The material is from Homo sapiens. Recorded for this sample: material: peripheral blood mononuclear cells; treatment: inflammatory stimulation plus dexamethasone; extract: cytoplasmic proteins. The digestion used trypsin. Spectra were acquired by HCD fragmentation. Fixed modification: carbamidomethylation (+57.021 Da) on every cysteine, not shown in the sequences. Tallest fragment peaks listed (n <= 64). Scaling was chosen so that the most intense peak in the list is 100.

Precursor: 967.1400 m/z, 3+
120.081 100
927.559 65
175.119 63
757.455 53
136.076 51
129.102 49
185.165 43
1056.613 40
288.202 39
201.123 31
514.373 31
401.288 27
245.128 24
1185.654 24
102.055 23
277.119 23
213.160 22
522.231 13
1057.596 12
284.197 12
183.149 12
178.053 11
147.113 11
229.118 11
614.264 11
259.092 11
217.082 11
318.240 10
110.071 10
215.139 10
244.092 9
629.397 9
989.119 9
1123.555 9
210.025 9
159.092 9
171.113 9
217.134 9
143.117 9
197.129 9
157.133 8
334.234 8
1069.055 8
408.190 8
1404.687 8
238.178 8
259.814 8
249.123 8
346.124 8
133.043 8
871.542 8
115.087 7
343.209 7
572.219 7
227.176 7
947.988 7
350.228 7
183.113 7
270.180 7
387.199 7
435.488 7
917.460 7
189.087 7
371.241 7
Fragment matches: 175.119 -> y(1) +R, 288.202 -> y(2) +L, 401.288 -> y(3) +I, 514.373 -> y(4) +I, 629.397 -> y(5) +D, 757.455 -> y(6) +Q, 927.559 -> y(8) +GI, 1056.613 -> y(9) +E, 1185.654 -> y(10) +E, 213.160 -> b(2) +IV, 185.165 -> a(2), 143.117 -> internal-GI-CO, 171.113 -> internal-GI, 183.113 -> internal-VT-H2O, 189.087 -> internal-TD-CO, 197.129 -> internal-VP, 201.123 -> internal-VT, 217.082 -> internal-TD, 217.134 -> internal-PF-CO, 227.176 -> internal-II, 229.118 -> internal-DI, 244.092 -> internal-QD, 245.128 -> internal-PF, 249.123 -> internal-EF-CO, 259.092 -> internal-EE, 277.119 -> internal-EF, 346.124 -> internal-TDE, 408.190 -> internal-PFY, 522.231 -> internal-PFYN, 102.055 -> imm(E), 120.081 -> imm(F), 133.043 -> imm(C(cam)), 136.076 -> imm(Y)
Proposed peptides:
* IVPFYNGGNCVTDEFEEGIQDIILR as its M+1 isotope (prob. 85%)
Modifications: only the fixed ones
Molecular formula: C129H196N32O42S
Calculated monoisotopic mass: 2897.3906 Da
Share of listed intensity explained: 72%
Protein match: BAG family molecular chaperone regulator 5 (BAG5, Q9UL15)
Position in protein: 109-133
Protein's organism: Homo sapiens
Precursor neutral mass: 2898.398 Da (M+1 peak)
Order taken from the database: I1-V2, P3-F15, G18-I19